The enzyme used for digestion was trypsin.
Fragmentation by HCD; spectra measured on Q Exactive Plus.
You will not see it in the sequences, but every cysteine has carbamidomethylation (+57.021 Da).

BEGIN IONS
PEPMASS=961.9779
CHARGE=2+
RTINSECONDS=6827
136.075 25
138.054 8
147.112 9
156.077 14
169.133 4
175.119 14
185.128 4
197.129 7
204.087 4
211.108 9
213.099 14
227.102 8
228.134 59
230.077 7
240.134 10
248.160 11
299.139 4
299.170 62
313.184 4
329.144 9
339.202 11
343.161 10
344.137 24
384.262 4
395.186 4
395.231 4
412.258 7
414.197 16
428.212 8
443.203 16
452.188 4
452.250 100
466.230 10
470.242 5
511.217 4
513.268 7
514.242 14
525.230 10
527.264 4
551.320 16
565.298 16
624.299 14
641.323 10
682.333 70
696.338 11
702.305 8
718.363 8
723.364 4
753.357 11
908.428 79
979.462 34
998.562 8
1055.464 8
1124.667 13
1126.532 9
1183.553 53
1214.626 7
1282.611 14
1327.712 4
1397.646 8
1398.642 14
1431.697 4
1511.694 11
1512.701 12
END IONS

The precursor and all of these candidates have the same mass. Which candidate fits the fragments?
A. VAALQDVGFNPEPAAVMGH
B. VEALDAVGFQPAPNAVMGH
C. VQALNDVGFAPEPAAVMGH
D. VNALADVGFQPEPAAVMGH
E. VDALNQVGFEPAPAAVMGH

C; VQALNDVGFAPEPAAVMGH. Count of matched b and y ions: 7 for A, 5 for B, 17 for C, 8 for D and 13 for E.

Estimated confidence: almost certain, 99%
Annotated peaks: 156.077 is y1 | 185.128 is internal AL | 211.108 is b2-NH3 | 213.099 is y2 | 227.102 is internal PE | 228.134 is b2 | 230.077 is internal ND | 240.134 is internal PAA | 299.170 is b3 | 313.184 is internal QAL | 329.144 is internal NDV | 339.202 is internal PAAV | 343.161 is internal LND | 344.137 is y3 | 384.262 is a4 | 395.231 is b4-NH3 | 412.258 is b4 | 414.197 is internal ALND | 443.203 is y4 | 466.230 is internal PEPAA | 470.242 is internal PAAVM | 514.242 is y5 | 527.264 is internal PAAVMG | 565.298 is internal PEPAAV | 624.299 is b6-NH3 | 641.323 is b6 | 682.333 is y7 | 723.364 is b7-NH3 | 908.428 is y9 | 979.462 is y10 | 1126.532 is y11 | 1183.553 is y12 | 1282.611 is y13 | 1397.646 is y14 | 1398.642 is y14 M+1 | 1511.694 is y15 | 1512.701 is y15 M+1